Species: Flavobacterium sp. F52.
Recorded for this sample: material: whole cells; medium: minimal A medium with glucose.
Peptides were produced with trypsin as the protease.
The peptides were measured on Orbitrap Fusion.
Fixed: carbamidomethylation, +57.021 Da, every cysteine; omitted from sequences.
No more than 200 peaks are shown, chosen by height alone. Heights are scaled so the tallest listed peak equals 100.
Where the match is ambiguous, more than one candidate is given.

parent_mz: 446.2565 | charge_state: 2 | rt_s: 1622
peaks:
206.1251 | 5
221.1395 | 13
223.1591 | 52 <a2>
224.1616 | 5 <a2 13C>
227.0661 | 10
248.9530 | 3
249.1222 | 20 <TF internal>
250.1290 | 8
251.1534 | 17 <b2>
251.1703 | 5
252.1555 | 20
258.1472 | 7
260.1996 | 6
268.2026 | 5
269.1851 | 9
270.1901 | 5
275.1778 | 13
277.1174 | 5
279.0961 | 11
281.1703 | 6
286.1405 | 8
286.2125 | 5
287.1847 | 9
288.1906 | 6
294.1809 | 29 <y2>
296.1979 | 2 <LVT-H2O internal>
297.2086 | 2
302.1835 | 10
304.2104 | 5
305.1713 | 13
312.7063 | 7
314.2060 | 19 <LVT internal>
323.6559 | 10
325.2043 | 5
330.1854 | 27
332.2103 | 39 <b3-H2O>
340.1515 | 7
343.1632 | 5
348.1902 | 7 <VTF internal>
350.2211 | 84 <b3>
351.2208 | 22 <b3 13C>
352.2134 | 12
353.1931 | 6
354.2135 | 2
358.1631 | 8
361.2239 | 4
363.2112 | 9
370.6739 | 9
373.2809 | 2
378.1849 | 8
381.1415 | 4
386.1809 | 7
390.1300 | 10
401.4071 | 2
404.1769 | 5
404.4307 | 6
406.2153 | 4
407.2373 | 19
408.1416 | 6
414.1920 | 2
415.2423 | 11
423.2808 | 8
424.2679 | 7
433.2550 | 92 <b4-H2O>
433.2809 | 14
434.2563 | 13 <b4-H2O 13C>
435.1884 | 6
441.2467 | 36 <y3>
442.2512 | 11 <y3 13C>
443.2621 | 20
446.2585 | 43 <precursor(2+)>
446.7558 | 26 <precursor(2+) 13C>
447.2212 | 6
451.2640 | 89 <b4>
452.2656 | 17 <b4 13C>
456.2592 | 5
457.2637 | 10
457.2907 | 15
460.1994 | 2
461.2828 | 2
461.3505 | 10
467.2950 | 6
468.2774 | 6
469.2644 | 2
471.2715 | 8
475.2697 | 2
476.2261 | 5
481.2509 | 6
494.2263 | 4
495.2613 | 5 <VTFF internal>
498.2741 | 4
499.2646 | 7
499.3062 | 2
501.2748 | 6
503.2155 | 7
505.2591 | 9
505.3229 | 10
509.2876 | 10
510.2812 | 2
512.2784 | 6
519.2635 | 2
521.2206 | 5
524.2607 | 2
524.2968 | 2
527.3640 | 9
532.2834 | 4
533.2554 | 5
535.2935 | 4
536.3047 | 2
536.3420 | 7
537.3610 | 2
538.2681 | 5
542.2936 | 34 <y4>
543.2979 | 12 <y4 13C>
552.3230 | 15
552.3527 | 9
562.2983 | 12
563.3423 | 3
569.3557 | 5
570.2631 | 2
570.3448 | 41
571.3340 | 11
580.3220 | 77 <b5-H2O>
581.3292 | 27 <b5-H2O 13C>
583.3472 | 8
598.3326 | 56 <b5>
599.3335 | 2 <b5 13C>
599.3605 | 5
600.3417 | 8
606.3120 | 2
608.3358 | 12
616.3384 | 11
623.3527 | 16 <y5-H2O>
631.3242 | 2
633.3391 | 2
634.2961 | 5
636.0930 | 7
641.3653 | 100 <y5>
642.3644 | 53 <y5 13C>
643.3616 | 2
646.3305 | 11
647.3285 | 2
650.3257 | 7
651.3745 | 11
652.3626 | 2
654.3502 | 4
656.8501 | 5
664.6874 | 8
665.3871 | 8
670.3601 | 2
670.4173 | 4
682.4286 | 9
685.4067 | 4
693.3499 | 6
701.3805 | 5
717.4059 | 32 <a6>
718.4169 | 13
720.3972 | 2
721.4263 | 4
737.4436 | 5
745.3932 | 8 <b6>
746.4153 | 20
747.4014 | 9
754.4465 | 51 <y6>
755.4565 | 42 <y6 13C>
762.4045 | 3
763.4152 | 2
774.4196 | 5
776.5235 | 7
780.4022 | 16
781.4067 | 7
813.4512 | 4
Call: HLVTFFK - 99%
PTMs: none; Elemental formula: C45H66N10O9; Matched intensity: 53%; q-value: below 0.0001; Order not fixed by the main ion series: none